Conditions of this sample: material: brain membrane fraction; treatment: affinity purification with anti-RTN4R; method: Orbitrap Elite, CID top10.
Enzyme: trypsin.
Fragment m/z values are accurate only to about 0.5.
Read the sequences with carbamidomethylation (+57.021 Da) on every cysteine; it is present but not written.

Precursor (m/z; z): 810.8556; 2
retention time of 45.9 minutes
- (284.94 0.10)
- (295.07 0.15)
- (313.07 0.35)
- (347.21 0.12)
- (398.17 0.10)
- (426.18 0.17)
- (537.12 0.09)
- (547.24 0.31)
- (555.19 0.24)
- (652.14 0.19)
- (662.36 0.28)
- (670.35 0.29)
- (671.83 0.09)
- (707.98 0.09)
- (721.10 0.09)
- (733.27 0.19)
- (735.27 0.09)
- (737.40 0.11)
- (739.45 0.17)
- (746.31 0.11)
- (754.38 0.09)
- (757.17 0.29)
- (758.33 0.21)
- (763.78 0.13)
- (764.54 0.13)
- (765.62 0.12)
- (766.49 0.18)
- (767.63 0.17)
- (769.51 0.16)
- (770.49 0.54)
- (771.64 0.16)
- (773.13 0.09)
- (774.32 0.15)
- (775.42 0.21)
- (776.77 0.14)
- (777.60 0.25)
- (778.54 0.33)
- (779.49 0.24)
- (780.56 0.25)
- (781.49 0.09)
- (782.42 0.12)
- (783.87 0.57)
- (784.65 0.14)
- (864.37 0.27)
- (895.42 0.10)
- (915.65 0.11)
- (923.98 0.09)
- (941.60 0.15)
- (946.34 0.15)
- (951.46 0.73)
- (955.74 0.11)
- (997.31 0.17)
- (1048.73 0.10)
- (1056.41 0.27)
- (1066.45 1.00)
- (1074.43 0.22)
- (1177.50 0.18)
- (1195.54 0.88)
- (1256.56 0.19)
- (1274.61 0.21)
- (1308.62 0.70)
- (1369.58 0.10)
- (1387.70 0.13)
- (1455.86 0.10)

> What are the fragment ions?
ion	m/z
y(10)	1066.45
y(11)	1195.54
y(9)	951.46
y(12)	1308.62
b(2)	313.07
y(5)	547.24
b(5)	670.35
y(6)	662.36
y(8)	864.37
b(9)-H2O	1056.41
b(4)	555.19
b(9)	1074.43
b(11)	1274.61
b(11)-H2O	1256.56
y(11)-H2O	1177.50
b(3)	426.18
b(2)-H2O	295.07
b(12)	1387.70
y(3)	347.21
b(12)-H2O	1369.58
a(3)	398.17

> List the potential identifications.
[Formyl]-HFLEDSSDDAELSK 85% / other 15%

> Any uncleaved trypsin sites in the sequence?
Count: 0.